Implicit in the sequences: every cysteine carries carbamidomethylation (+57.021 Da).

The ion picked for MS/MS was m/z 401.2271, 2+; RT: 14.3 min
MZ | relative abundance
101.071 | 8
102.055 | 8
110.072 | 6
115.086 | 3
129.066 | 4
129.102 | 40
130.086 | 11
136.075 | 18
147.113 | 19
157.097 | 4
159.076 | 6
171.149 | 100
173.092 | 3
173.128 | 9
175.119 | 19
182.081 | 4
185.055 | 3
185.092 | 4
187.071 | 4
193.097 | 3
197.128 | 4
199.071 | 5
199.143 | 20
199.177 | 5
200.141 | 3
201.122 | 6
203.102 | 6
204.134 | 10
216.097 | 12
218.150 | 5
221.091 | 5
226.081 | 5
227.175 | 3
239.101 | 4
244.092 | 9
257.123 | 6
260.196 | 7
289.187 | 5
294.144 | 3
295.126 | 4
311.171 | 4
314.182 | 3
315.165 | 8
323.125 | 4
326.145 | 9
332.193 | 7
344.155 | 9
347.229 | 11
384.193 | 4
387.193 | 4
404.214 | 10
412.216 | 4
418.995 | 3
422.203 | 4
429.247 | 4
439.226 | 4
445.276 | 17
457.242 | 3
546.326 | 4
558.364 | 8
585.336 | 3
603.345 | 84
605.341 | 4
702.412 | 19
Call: NEILQGK
Reliability: very high
PTMs: none; Calculated monoisotopic mass: 800.4392 Da; Error: +0.5 ppm; Backbone bonds with an ion: 5 of 6; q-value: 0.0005; Protein: Nuclear mitotic apparatus protein 1 (NUMA1, Q14980); Residues: 380-386; Observed mass: 800.440 Da
Peak annotations: 147.11 [y1 +K], 204.13 [y2 +G], 332.19 [y3 +Q], 445.28 [y4 +L], 558.36 [y5 +I], 244.09 [b2 +NE], 129.10 [y1-H2O], 130.09 [y1-NH3], 314.18 [y3-H2O], 315.17 [y3-NH3], 226.08 [b2-H2O], 216.10 [a2], 101.07 [imm(Q)], 102.06 [imm(E)]
Likely interfering peptide: VVGAQSLK (2+), giving 199.14 [b2], 260.20 [y2], 347.23 [y3], 546.33 [y5], 603.35 [y6], 702.41 [y7]

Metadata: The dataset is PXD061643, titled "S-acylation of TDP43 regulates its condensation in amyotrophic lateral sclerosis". The material is from Homo sapiens. Sample details: strain: SH-SY5Y; material: cells; genotype: TurboID-TDP43 wild type; extract: streptavidin pull-down. Cleavage enzyme: trypsin. Instrument used: Q Exactive. Fragmentation used: HCD.